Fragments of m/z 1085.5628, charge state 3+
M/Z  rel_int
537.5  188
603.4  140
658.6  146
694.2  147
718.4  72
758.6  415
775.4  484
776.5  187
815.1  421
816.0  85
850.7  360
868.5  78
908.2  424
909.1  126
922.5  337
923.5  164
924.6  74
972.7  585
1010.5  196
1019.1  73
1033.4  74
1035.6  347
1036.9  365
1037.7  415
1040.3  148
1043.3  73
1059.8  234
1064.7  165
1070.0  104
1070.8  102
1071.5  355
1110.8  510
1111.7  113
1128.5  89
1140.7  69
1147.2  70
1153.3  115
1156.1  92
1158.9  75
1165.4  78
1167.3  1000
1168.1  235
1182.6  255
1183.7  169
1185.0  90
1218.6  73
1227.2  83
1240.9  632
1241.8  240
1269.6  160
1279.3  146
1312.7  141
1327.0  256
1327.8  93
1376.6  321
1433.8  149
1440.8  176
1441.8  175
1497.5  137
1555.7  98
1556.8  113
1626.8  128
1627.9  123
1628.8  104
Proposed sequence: [+229.1629]-EK[+229.1629]LEDLEAELADEEFLFGDVELSR
Probability: 99%
Theoretical neutral mass: 3253.6648 Da; Mass error: +0.6 ppm; Bond coverage: 16 of 23; Source protein: Pre-mRNA-splicing factor ATP-dependent RNA helicase DHX16 (DHX16, O60231); Location: 241-264; Taxon: Homo sapiens; Precursor neutral mass: 3253.667 Da
Explained peaks: 537.5 b5 2+, 603.4 y5, 658.6 b7 2+, 694.2 b8 2+, 718.4 y6, 758.6 b9 2+, 775.4 y7, 776.5 y7 13C, 815.1 b10 2+, 850.7 b11 2+, 908.2 b12 2+, 922.5 y8, 923.5 y8 13C, 972.7 b13 2+, 1035.6 y9, 1036.9 b14 2+, 1110.8 b15 2+, 1167.3 b16 2+, 1182.6 y10, 1183.7 y10 13C, 1240.9 b17 2+, 1327.0 b19 2+, 1376.6 b20 2+, 1440.8 y12 or b21 2+, 1497.5 b22 2+, 1555.7 y13, 1556.8 y13 13C, 1626.8 y14, 1627.9 y14 13C

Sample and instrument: Organism: Homo sapiens. The digest was prepared with trypsin. Spectra from Orbitrap Fusion, fragmentation method CID. Fragments were measured at unit resolution, so match them within 0.5 m/z.